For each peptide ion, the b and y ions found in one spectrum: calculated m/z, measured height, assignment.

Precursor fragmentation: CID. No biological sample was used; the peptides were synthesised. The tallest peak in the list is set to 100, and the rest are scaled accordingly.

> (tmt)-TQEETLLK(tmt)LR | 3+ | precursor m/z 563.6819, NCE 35
175.119 = 14 y1,
288.203 = 5 y2,
323.234 = 6 y3^2+,
331.218 = 11 b1,
379.776 = 11 y4^2+,
436.318 = 8 y5^2+,
459.276 = 18 b2,
486.842 = 100 y6^2+,
551.363 = 50 y7^2+,
588.319 = 44 b3,
615.885 = 11 y8^2+,
645.461 = 9 y3,
679.914 = 26 y9^2+,
701.421 = 69 b8^2+,
717.362 = 54 b4,
757.963 = 90 b9^2+,
758.545 = 66 y4,
818.409 = 22 b5,
871.629 = 2 y5,
931.493 = 13 b6,
972.677 = 3 y6,
1044.578 = 5 b7,
1101.719 = 2 y7,
1230.762 = 2 y8,
1358.820 = 2 y9

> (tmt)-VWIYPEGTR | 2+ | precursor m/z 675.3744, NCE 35
231.619 = 2 y4^2+,
329.239 = 46 b1,
333.188 = 39 y3,
462.231 = 2 y4,
515.318 = 41 b2,
559.283 = 23 y5,
628.402 = 51 b3,
722.347 = 36 y6,
791.465 = 63 b4,
835.431 = 34 y7,
888.518 = 2 b5,
1017.561 = 42 b6,
1021.510 = 100 y8,
1074.582 = 5 b7,
1175.630 = 7 b8

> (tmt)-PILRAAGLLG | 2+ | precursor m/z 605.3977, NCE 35
189.123 = 2 y2,
390.768 = 2 b5^2+,
426.287 = 5 b6^2+,
440.307 = 8 b2,
454.798 = 13 b7^2+,
511.340 = 45 b8^2+,
553.391 = 28 b3,
567.882 = 100 b9^2+,
657.404 = 6 y7,
709.492 = 3 b4,
770.488 = 8 y8,
780.529 = 1 b5,
851.566 = 2 b6,
883.572 = 7 y9,
908.588 = 6 b7,
1021.672 = 17 b8

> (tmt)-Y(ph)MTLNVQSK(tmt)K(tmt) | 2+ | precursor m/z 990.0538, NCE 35
376.276 = 8 y1,
473.200 = 8 b1,
524.350 = 4 y5^2+,
581.371 = 2 y6^2+,
604.240 = 5 b2,
637.913 = 1 y7^2+,
688.437 = 3 y8^2+,
705.288 = 3 b3,
733.534 = 11 y2,
753.958 = 6 y9^2+,
802.420 = 9 b9^2+,
818.372 = 7 b4,
820.566 = 20 y3,
932.415 = 100 b5,
948.624 = 21 y4,
1031.483 = 13 b6,
1047.693 = 14 y5,
1159.542 = 13 b7,
1161.736 = 22 y6,
1246.574 = 1 b8,
1274.820 = 8 y7,
1375.867 = 8 y8,
1506.908 = 7 y9,
1603.832 = 2 b9

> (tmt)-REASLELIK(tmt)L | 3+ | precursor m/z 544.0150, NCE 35
258.161 = 4 b2^2+,
293.679 = 2 b3^2+,
337.195 = 7 b4^2+,
386.271 = 16 b1,
393.737 = 18 b5^2+,
458.258 = 60 b6^2+,
479.331 = 4 y6^2+,
489.360 = 87 y2,
515.314 = 100 b2,
571.343 = 47 b8^2+,
602.444 = 47 y3,
673.383 = 7 b4,
715.528 = 29 y4,
749.971 = 7 b9^2+,
786.467 = 4 b5,
844.570 = 7 y5,
915.510 = 11 b6,
1028.594 = 9 b7

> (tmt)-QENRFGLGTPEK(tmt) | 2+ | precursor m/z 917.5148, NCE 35
358.229 = 10 b1,
376.276 = 48 y1,
465.777 = 1 y7^2+,
487.271 = 20 b2,
505.318 = 7 y2,
566.309 = 6 b8^2+,
601.314 = 5 b3,
602.371 = 100 y3,
617.361 = 5 y9^2+,
674.383 = 69 y10^2+,
703.419 = 10 y4,
729.881 = 39 b11^2+,
738.904 = 34 y11^2+,
757.415 = 17 b4,
760.440 = 29 y5,
873.524 = 19 y6,
904.484 = 7 b5,
930.546 = 18 y7,
961.505 = 7 b6,
1074.589 = 11 b7,
1077.614 = 20 y8,
1131.611 = 8 b8,
1232.658 = 48 b9,
1233.715 = 27 y9,
1329.711 = 4 b10,
1347.758 = 26 y10,
1458.754 = 41 b11,
1476.801 = 14 y11

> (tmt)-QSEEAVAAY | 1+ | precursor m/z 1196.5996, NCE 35
358.229 = 2 b1,
445.261 = 3 b2,
574.303 = 10 b3,
703.346 = 31 b4,
774.383 = 60 b5,
873.452 = 100 b6,
944.489 = 96 b7,
1015.526 = 94 b8

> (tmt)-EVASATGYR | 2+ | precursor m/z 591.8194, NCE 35
175.119 = 9 y1,
338.182 = 3 y2,
359.213 = 60 b1,
395.204 = 6 y3,
412.717 = 3 y8^2+,
458.281 = 36 b2,
496.251 = 9 y4,
529.318 = 38 b3,
567.289 = 15 y5,
616.350 = 27 b4,
654.321 = 29 y6,
687.387 = 39 b5,
725.358 = 58 y7,
788.435 = 42 b6,
824.426 = 100 y8,
845.457 = 70 b7,
1008.520 = 35 b8

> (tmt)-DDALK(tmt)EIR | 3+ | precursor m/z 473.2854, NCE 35
175.119 = 4 y1,
288.203 = 35 y2,
345.197 = 2 b1,
460.224 = 11 b2,
479.816 = 15 y6^2+,
501.305 = 7 b5^2+,
531.261 = 1 b3,
537.329 = 4 y7^2+,
565.827 = 100 b6^2+,
622.369 = 12 b7^2+

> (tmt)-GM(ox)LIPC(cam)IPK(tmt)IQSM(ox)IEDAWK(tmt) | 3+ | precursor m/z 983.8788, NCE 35
376.276 = 29 y1,
547.311 = 14 b3,
633.392 = 71 y3,
660.395 = 71 b4,
742.940 = 71 b9^2+,
748.419 = 29 y4,
799.482 = 14 b10^2+,
863.512 = 29 b11^2+,
877.462 = 43 y5,
907.028 = 14 b12^2+,
917.479 = 14 b6,
960.537 = 43 y12^2+,
1030.563 = 14 b7,
1127.615 = 57 b8,
1145.621 = 100 y15^2+,
1159.122 = 57 b16^2+,
1194.641 = 14 b17^2+,
1484.873 = 57 b9

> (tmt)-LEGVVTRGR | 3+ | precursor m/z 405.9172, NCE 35
175.119 = 8 y1,
232.140 = 13 y2,
245.148 = 4 y4^2+,
294.682 = 9 y5^2+,
343.254 = 11 b1,
344.217 = 5 y6^2+,
372.727 = 67 y7^2+,
388.242 = 3 y3,
437.249 = 15 y8^2+,
472.297 = 86 b2,
489.289 = 15 y4,
492.806 = 13 b7^2+,
521.316 = 20 b8^2+,
529.318 = 100 b3,
588.358 = 6 y5,
628.387 = 48 b4,
727.455 = 9 b5,
744.448 = 1 y7,
828.503 = 1 b6

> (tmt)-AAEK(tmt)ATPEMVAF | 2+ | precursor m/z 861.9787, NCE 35
301.207 = 2 b1,
372.244 = 1 b2,
501.287 = 5 b3,
515.818 = 13 b6^2+,
628.866 = 25 b8^2+,
693.328 = 6 y6,
694.386 = 67 b9^2+,
743.921 = 100 b10^2+,
779.439 = 73 b11^2+,
794.375 = 2 y7,
929.582 = 4 b5,
1030.630 = 15 b6,
1222.670 = 2 y9,
1256.725 = 1 b8,
1387.766 = 1 b9,
1422.750 = 1 y11